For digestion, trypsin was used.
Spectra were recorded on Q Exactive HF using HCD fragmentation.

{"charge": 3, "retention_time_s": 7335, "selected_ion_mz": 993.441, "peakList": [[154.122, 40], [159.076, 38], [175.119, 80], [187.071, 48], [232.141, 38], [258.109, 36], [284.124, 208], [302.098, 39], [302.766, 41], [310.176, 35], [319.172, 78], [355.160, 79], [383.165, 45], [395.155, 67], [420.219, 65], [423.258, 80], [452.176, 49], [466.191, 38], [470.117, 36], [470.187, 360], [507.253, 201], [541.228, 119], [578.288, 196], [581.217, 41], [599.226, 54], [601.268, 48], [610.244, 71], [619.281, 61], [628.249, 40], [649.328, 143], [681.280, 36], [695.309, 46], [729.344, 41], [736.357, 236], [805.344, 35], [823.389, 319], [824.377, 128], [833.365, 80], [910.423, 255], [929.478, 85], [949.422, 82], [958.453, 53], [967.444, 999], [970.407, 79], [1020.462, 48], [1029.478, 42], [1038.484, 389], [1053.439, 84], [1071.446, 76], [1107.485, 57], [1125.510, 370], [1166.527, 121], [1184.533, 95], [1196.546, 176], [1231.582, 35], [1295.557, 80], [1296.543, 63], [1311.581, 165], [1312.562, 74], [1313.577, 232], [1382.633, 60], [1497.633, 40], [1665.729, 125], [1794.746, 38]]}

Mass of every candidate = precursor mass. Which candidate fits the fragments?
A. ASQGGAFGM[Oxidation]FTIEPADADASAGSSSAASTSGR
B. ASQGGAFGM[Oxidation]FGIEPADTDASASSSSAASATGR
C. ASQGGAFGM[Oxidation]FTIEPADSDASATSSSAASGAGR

Which one? A, ASQGGAFGM[Oxidation]FTIEPADADASAGSSSAASTSGR.

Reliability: 0.99
Identified fragments: [(175.119, "y1"), (232.141, "y2"), (319.172, "y3"), (420.219, "y4"), (507.253, "y5"), (578.288, "y6"), (649.328, "y7"), (736.357, "y8"), (823.389, "y9"), (910.423, "y10"), (967.444, "y11"), (1038.484, "y12"), (1125.510, "y13"), (1196.546, "y14"), (1311.581, "y15"), (1382.633, "y16"), (1497.633, "y17"), (1665.729, "y19"), (833.365, "y19 2+"), (1794.746, "y20"), (159.076, "b2"), (619.281, "b7"), (970.407, "b10"), (1071.446, "b11"), (1184.533, "b12"), (1313.577, "b13"), (949.422, "y11-H2O"), (1020.462, "y12-H2O"), (1107.485, "y13-H2O"), (383.165, "b5-H2O"), (601.268, "b7-H2O"), (1053.439, "b11-H2O"), (1166.527, "b12-H2O"), (1295.557, "b13-H2O"), (1296.543, "b13-NH3"), (187.071, "internal AD"), (258.109, "internal ADA"), (284.124, "internal PAD"), (302.098, "internal DAD"), (355.160, "internal PADA"), (470.187, "internal PADAD"), (541.228, "internal PADADA")]